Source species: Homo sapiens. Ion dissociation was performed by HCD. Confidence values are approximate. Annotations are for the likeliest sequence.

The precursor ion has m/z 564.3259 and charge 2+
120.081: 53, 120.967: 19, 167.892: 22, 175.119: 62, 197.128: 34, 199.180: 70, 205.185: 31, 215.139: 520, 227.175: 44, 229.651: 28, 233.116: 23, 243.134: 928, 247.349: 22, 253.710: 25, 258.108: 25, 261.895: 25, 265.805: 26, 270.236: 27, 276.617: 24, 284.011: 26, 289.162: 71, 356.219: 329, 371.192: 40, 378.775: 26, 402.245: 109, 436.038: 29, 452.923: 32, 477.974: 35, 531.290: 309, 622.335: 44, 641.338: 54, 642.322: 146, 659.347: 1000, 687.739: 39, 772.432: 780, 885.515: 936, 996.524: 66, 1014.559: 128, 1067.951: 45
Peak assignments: y1 175.119, y2 289.162, y3 402.245, y4 531.290, y5 659.347, y6 772.432, y7 885.515, y8 1014.559, b2 243.134, b3 356.219, y5-H2O 641.338, y5-NH3 642.322, a2 215.139, int. LL-CO 199.180, int. LL 227.175, int. QE 258.108, int. LQE 371.192
First choice: LELLQELNR
Estimated probability: 99%
Alternative assignments: none found
Modified residues: none | Calculated monoisotopic mass: 1126.6346 Da | Matched intensity: 89% | Neutral mass: 1126.637 Da | Order taken from the database: none